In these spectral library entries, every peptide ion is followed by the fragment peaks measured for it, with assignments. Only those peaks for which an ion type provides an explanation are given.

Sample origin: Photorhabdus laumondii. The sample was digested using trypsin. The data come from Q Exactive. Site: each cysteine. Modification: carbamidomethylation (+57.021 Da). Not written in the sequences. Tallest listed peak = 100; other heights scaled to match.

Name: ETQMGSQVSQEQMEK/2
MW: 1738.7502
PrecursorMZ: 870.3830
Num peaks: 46
130.086 8 y1-17
147.113 14 y1
203.103 6 a2
212.104 4 internal-TQ-18
213.087 15 b2-18
216.098 5 internal-SQ
230.114 14 internal-TQ
231.098 4 b2
232.112 4 internal-QM-28
258.146 6 y2-18
260.106 7 internal-QM
273.119 5 internal-GSQ
276.155 12 y2
341.146 77 b3-18
359.156 35 b3
404.160 5 internal-QMGS
407.196 20 y3
472.186 11 b4-18
490.198 6 b4
518.233 6 y4-17
529.208 17 b5-18
535.255 20 y4
547.220 3 b5
616.241 8 b6-18
634.253 4 b6
646.286 4 y5-18
664.297 23 y5
744.299 6 b7-18
746.331 18 y13-18^2
762.310 4 b7
775.331 5 y6-17
792.357 15 y6
843.366 10 b8-18
861.378 12 b8
862.370 7 y7-17
879.388 100 y7
978.456 49 y8
1089.483 13 y9-17
1106.514 23 y9
1193.547 32 y10
1232.553 8 y11-18
1233.548 9 y11-17
1250.571 96 y11
1364.595 4 y12-17
1381.611 42 y12
1492.645 5 y13-17
Confidence: 0.99

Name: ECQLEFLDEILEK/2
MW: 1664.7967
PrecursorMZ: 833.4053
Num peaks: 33
120.081 10 imm F
129.103 8 y1-18
130.086 7 y1-17
147.113 17 y1
242.150 7 internal-QL
243.134 10 internal-LE
258.145 13 y2-18
262.086 7 a2
272.070 48 b2-18
276.155 17 y2
289.096 19 internal-CQ
290.080 30 b2
358.162 12 internal-LDE
371.193 8 internal-QLE
389.240 28 y3
400.129 100 b3-18
418.139 28 b3
471.245 9 internal-LDEI
502.324 27 y4
513.213 28 b4-18
531.223 13 b4
631.366 31 y5
642.255 16 b5-18
660.267 7 b5
679.862 8 y11-18^2
746.393 87 y6
859.476 54 y7
1006.547 70 y8
1117.579 13 y9-18
1135.589 58 y9
1248.672 35 y10
1359.705 10 y11-17
1376.734 8 y11
Confidence: 0.99

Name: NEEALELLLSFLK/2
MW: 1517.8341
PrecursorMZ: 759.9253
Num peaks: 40
120.081 4 imm F
129.102 5 y1-18
130.087 6 y1-17
147.113 16 y1
201.087 6 internal-EA
216.098 56 a2
226.082 30 b2-18
227.066 11 b2-17
243.134 9 internal-LE
244.093 100 b2
259.093 5 internal-EE
260.197 13 y2
312.120 4 internal-EEA-18
314.172 5 internal-EAL
330.130 8 internal-EEA
348.192 4 internal-LSF
355.125 5 b3-18
356.109 15 b3-17
356.218 7 internal-LEL
373.136 63 b3
407.266 17 y3
426.160 6 b4-18
427.146 16 b4-17
444.172 34 b4
469.303 4 internal-LELL
494.298 44 y4
540.232 5 b5-17
557.254 7 b5
607.382 31 y5
669.272 4 b6-17
686.300 6 b6
720.466 32 y6
833.550 38 y7
912.472 4 b8
944.578 6 y8-18
962.593 65 y8
1075.677 52 y9
1146.714 47 y10
1257.742 6 y11-18
1275.757 40 y11
Confidence: 0.99

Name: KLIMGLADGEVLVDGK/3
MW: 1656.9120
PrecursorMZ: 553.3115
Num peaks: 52
129.103 32 y1-18
130.087 4 y1-17
143.118 9 internal-GL-28
145.061 5 internal-DG-28
147.113 11 y1
159.076 7 internal-AD-28
171.113 7 internal-GL
173.056 11 internal-DG
185.165 24 internal-VL-28
186.124 8 y2-18
187.072 27 internal-AD
204.135 62 y2
213.160 17 internal-VL
227.176 4 internal-LI
242.150 4 internal-GLA
244.093 9 internal-ADG
266.161 7 y5^2
286.140 7 internal-GEV
301.150 9 y3-18
302.099 16 internal-DGE
302.155 9 internal-IMG
319.162 73 y3
328.187 5 internal-LVD
337.260 6 b3-18
355.271 14 b3
357.177 5 internal-GLAD
373.137 4 internal-ADGE
373.191 4 internal-MGLA
400.220 7 y4-18
401.168 7 internal-DGEV
415.237 8 internal-LIMG
418.230 75 y4
486.316 14 b4
515.338 4 a5
531.314 100 y5
543.333 41 b5
628.421 7 a6
630.383 69 y6
656.418 57 b6
727.456 20 b7
741.409 4 y7-18
759.428 10 y7
816.446 24 y8
842.481 13 b8
899.499 17 b9
931.475 23 y9
932.464 7 y9+i
1002.511 9 y10
1010.537 14 b10-18
1028.545 41 b10
1109.600 5 b11-18
1127.612 13 b11
Confidence: 0.99

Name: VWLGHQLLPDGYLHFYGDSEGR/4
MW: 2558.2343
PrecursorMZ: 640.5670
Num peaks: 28
195.088 8 internal-GH
214.155 11 internal-QL-28
232.140 17 y2
242.150 20 internal-QL
258.160 25 a2
270.109 9 internal-PDG
286.155 28 b2
308.172 11 internal-LGH
433.172 12 internal-PDGY
436.231 20 internal-LGHQ
448.215 29 y4
534.231 24 y9^2
538.239 19 y14^3
546.257 8 internal-PDGYL
620.262 29 y6
683.309 16 internal-PDGYLH
700.815 31 y12^2
721.376 22 b6
758.328 19 y13^2
758.703 9 y20^3
783.321 53 y7
806.855 100 y14^2
834.464 41 b7
863.396 13 y15^2
930.393 59 y8
947.548 12 b8
1067.445 43 y9
1180.539 14 y10
Confidence: 0.99